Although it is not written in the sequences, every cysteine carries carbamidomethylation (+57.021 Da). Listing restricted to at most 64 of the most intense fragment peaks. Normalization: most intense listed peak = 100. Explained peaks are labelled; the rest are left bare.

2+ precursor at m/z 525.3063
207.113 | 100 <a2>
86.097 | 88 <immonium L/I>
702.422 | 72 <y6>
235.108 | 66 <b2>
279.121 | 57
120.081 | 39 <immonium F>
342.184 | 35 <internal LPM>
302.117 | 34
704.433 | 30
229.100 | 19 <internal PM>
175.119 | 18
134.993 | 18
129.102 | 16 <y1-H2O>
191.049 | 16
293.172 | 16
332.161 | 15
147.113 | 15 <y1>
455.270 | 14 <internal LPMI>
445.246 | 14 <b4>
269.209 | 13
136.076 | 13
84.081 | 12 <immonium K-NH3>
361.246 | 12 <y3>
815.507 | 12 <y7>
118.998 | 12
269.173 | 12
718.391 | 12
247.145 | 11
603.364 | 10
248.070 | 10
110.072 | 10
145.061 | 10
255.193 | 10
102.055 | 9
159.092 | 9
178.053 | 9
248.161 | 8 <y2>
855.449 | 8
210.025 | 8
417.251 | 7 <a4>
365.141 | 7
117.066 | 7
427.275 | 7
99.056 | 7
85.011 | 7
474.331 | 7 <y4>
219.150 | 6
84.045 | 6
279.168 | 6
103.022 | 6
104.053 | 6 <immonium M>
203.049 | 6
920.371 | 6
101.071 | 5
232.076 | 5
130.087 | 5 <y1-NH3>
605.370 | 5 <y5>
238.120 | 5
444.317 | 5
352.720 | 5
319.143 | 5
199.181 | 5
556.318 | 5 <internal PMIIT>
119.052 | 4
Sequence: SFLPMIITK
Match confidence: 0.99
Mods: none; Calculated monoisotopic mass: 1048.5991 Da; Precursor mass error: -1.0 ppm; Matched intensity: 54%; Protein match: General transcription and DNA repair factor IIH helicase subunit XPD/RAD3 (RAD3, P06839); Location: 491-499; Precursor neutral mass: 1048.598 Da

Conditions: Species listed for the study: Chlamydomonas reinhardtii and Saccharomyces cerevisiae. Experimental condition: material: cell lysate; medium: full medium with 2% glucose; extract: GFP-Trap co-immunoprecipitation, on-bead tryptic digest. Digestion enzyme: trypsin. Data were collected on Q Exactive HF. Peaks come from MaxQuant's processed lists, in which most multiply charged fragments are given as 1+.